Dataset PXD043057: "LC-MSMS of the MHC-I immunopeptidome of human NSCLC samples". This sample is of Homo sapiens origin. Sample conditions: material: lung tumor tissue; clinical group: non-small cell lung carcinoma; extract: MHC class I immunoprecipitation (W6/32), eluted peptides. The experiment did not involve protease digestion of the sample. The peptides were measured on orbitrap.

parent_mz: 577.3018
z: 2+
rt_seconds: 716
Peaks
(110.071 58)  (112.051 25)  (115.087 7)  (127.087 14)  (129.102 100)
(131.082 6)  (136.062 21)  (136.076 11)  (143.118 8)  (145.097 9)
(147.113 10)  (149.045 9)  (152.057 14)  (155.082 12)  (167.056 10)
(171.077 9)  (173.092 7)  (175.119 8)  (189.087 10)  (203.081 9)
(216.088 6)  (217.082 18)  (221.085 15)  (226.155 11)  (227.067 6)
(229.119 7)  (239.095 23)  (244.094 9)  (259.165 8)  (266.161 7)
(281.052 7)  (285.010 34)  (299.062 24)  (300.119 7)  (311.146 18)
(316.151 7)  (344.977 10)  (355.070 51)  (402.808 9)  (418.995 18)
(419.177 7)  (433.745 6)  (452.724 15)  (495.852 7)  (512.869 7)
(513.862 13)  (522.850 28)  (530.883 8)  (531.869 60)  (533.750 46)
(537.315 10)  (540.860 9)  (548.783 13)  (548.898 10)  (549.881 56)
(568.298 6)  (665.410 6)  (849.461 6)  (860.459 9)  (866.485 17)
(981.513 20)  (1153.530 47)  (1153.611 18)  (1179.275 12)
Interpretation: ATDSNKYRAK
Match confidence: good, 90%
PTMs: none; Precursor error: +0.3 ppm; Cleavages seen: 5 of 9; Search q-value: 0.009; Protein: Interferon-related developmental regulator 2 (IFRD2, Q12894); Residues: 314-323; Protein's organism: Homo sapiens; Neutral mass: 1152.589 Da
Assigned peaks: 147.113 is y1, 537.315 is y4, 665.410 is y5, 866.485 is y7, 433.745 is y7++, 981.513 is y8, 173.092 is b2, 129.102 is y1-H2O, 849.461 is y7-NH3, 155.082 is b2-H2O, 145.097 is a2, 568.298 is precursor-H2O++, 136.076 is imm. Y